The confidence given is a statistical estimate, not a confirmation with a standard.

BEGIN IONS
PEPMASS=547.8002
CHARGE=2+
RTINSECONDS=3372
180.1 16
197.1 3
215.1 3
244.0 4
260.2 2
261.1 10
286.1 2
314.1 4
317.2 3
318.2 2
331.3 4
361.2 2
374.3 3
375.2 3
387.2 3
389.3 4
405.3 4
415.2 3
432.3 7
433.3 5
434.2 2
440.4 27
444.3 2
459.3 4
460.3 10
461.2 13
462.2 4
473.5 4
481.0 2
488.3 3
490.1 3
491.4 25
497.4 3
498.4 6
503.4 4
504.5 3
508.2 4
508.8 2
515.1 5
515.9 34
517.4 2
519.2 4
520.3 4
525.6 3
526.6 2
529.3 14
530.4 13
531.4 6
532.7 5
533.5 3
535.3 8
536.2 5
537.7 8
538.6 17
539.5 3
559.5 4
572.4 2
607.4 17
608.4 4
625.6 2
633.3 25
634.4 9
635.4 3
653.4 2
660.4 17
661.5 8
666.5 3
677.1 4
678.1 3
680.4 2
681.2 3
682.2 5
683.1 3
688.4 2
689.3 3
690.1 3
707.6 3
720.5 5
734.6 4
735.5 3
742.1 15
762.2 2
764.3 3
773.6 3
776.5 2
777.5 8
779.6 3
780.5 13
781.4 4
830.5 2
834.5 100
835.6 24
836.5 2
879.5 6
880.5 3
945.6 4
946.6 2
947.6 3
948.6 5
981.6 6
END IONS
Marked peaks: 260.2 -> y_2+, 261.1 -> b_2+, 331.3 -> y_3+, 375.2 -> b_4+, 460.3 -> y_4+, 488.3 -> b_5+, 491.4 -> y_9++, 607.4 -> y_5+, 608.4 -> y_5+ iso1, 720.5 -> y_6+, 764.3 -> b_7+, 777.5 -> y_7+, 834.5 -> y_8+, 948.6 -> b_9+, 981.6 -> y_9+
Assignment: LM[Oxidation]GGLFEALK - 0.99
Mods: oxidation on M2
Theoretical neutral mass: 1093.5842 Da
Mass error: +1.5 ppm
Explained intensity: 30%
From protein: Oligopeptide transport system ATP-binding protein (SAMN02745229_00300, A0A1M5QFY1)
Position in protein: 260-269
Order not shown by the fragments: none

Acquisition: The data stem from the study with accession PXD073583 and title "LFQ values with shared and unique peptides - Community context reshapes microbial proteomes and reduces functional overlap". Conditions of this sample: medium: YCFA medium. For digestion, trypsin was used. Ions fragmented via CID. Fragments were measured at unit resolution, so match them within 0.5 m/z.